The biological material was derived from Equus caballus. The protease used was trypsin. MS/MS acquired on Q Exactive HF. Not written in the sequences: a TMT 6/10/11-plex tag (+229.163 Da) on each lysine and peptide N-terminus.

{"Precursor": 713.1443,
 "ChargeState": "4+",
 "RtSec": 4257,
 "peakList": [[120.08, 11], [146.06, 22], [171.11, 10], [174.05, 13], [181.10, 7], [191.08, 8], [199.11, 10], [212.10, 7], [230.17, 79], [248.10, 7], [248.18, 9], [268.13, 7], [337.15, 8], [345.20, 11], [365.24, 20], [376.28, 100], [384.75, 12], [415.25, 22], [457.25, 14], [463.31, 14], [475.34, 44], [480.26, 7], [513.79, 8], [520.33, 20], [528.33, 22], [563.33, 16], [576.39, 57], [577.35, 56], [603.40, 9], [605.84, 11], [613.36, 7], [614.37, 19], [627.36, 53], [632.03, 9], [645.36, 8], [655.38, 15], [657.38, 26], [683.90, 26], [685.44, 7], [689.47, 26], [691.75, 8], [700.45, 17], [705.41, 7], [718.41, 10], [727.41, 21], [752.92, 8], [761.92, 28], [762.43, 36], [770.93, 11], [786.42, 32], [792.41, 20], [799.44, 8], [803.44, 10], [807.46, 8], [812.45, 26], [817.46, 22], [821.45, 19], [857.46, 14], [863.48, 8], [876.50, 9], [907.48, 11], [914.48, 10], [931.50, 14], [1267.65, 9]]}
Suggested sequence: DIRPSDIVQISSTPTSSM(ox)LTVK, probability 99%
Modified residues: oxidation on M18 | Molecular formula: C117[13C]8H215N29[15N]2O41S | Calculated monoisotopic mass: 2848.5622 Da | Precursor error: -4.9 ppm | Intensity explained: 51% | Backbone bonds with an ion: 13 of 21 | Measured neutral mass: 2848.548 Da
Explained peaks: {"171.11": "int. TP-CO", "181.10": "int. TP-H2O", "199.11": "int. TP", "230.17": "intact tag", "345.20": "b1", "376.28": "y1", "457.25": "b6++", "475.34": "y2", "513.79": "b7++", "563.33": "b8++", "576.39": "y3", "627.36": "b9++", "683.90": "b10++", "689.47": "y4", "718.41": "b11-H2O++", "727.41": "b11++", "761.92": "b12-H2O++", "762.43": "b12-H2O++ 13C", "770.93": "b12++", "812.45": "b13-H2O++", "821.45": "b13++"}